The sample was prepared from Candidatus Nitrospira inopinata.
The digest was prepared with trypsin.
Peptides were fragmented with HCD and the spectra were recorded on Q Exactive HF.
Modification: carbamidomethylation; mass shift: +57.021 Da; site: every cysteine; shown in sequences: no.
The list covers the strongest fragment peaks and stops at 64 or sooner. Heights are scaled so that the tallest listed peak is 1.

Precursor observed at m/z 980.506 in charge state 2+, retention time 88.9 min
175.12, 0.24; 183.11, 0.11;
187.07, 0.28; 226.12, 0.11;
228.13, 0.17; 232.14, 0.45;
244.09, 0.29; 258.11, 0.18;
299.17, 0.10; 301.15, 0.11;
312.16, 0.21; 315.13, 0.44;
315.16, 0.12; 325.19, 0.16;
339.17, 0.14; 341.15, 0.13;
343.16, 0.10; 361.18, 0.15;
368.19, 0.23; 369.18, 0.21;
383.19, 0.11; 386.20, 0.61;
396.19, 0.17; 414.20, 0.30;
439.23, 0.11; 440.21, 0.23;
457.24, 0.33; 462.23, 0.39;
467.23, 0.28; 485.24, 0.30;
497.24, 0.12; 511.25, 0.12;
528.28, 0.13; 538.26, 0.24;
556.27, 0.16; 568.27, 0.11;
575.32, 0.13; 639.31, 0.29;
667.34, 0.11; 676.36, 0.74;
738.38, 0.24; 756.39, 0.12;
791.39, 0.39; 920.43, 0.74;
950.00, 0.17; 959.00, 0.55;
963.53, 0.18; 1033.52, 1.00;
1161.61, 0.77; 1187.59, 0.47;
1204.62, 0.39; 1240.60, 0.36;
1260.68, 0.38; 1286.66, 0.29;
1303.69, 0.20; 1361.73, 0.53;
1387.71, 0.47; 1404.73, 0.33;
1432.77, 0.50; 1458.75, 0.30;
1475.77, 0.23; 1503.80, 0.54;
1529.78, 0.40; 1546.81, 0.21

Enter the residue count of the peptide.
A total of 19 residues.

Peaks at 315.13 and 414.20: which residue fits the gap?
That is a gap of 99.07, so it matches valine (V) (residue mass 99.07).

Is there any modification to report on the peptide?
Yes, modified as follows: carbamylation on K10.

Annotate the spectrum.
- 175.12: y1 +R
- 232.14: y2 +G
- 361.18: y3 +E
- 462.23: y4 +T
- 575.32: y5 +I
- 676.36: y6 +T
- 791.39: y7 +D
- 920.43: y8 +E
- 1033.52: y9 +L
- 1204.62: y10 +K[Carbamyl]
- 1303.69: y11 +V
- 1404.73: y12 +T
- 1475.77: y13 +A
- 1546.81: y14 +A
- 258.11: b3 +AGE
- 315.13: b4 +G
- 414.20: b5 +V
- 485.24: b6 +A
- 556.27: b7 +A
- 756.39: b9 +TV
- 1187.59: y10-17
- 1286.66: y11-17
- 1387.71: y12-17
- 1458.75: y13-17
- 1529.78: y14-17
- 396.19: b5-18
- 467.23: b6-18
- 538.26: b7-18
- 639.31: b8-18
- 386.20: a5
- 457.24: a6
- 528.28: a7
- 187.07: int GE
- 228.13: int GVA
- 244.09: int GEG
- 299.17: int GVAA
- 343.16: int GEGV

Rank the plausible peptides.
AGEGVAATVK[Carbamyl]LEDTITEGR (highly likely)

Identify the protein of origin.
Haemolysin-type calcium binding-related domain-containing protein (NITINOP_3209, A0A0S4KVM6), residues 617 to 635.